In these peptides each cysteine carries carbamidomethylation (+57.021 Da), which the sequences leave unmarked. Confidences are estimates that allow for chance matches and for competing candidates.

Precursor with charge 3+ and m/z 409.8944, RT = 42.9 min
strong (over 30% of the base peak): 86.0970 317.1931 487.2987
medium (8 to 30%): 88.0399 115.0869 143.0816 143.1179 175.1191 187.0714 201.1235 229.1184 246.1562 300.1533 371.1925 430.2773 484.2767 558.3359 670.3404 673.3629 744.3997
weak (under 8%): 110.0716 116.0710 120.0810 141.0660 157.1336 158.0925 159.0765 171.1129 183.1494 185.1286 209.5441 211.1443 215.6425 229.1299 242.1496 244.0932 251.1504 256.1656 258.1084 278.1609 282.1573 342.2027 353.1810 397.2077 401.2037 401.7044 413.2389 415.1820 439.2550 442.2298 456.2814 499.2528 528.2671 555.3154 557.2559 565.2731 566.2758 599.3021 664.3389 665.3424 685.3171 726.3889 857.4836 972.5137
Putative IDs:
  AALDLADAGIAAR - 99%
Elemental formula: C52H90N16O18
Monoisotopic mass: 1226.6619 Da
Precursor mass error: -0.4 ppm
Observed mass: 1226.661 Da
Assigned peaks: 86.10 immonium L/I, 88.04 immonium D, 115.09 a2, 143.08 b2, 143.12 internal GI-CO, 157.13 internal AL-CO, 158.09 y1-NH3, 159.08 internal AD-CO, 171.11 internal GI, 175.12 y1, 185.13 internal AL, 187.07 internal AD, 201.12 internal LD-CO, 215.64 y4^2, 229.12 internal LD, 229.13 y2-NH3, 242.15 internal AGI, 244.09 internal DAG, 246.16 y2, 256.17 b3, 258.11 internal ADA, 300.15 internal ALD, 317.19 y3, 342.20 internal LDL, 353.18 b4-H2O, 371.19 b4, 413.24 internal ALDL, 415.18 internal DLAD, 430.28 y4, 456.28 a5, 484.28 b5, 487.30 y5, 555.32 b6, 558.34 y6, 670.34 b7, 673.36 y7, 726.39 y8-H2O, 744.40 y8, 857.48 y9, 972.51 y10

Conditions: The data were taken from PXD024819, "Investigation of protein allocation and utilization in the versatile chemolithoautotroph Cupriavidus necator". Derived from Cupriavidus necator H16. Sample details: strain: H16 (DSM 428); genome: GCA_000009285.2; material: whole cells; setting: chemostat steady state; medium: minimal medium, ammonium limitation (fructose carbon source); dilution rate: 0.20 per hour. For digestion, trypsin was used. MS/MS on Q Exactive HF, fragmentation by HCD.